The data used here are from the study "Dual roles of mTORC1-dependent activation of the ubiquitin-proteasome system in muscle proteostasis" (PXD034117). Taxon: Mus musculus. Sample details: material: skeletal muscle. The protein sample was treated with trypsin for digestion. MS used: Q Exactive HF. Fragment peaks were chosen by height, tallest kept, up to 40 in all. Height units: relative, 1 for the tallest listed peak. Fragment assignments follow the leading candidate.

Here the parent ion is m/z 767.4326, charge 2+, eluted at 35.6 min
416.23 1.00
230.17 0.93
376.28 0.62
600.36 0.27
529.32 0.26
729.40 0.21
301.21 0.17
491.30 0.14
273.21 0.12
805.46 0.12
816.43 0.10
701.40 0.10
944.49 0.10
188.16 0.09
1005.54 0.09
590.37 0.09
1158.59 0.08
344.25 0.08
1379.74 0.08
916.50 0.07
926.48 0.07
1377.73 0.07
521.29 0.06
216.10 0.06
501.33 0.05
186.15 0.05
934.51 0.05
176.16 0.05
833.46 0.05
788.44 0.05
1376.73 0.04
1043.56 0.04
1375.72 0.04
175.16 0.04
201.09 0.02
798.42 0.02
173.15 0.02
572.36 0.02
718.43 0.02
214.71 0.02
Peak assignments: 376.28 (y(1) +K[+229.1629]), 491.30 (y(2) +N[+0.9840]), 590.37 (y(3) +V), 718.43 (y(4) +Q), 805.46 (y(5) +S), 934.51 (y(6) +E), 1005.54 (y(7) +A), 301.21 (b(1) +[+229.1629]-A), 416.23 (b(2) +D), 529.32 (b(3) +I), 600.36 (b(4) +A), 729.40 (b(5) +E), 816.43 (b(6) +S), 944.49 (b(7) +Q), 1043.56 (b(8) +V), 1158.59 (b(9) +N[+0.9840]), 572.36 (y(3)-H2O), 701.40 (y(4)-NH3), 788.44 (y(5)-NH3), 916.50 (y(6)-H2O), 798.42 (b(6)-H2O), 926.48 (b(7)-H2O), 273.21 (a(1)), 501.33 (a(3)), 201.09 (internal AE), 216.10 (internal SQ), 230.17 (cleaved tag)
Suggested sequence: [+229.1629]-ADIAESQVN[+0.9840]K[+229.1629], probability 99%
Backbone bonds with an ion: 9 of 9 | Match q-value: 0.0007 | Precursor neutral mass: 1532.851 Da | Order not shown by the fragments: none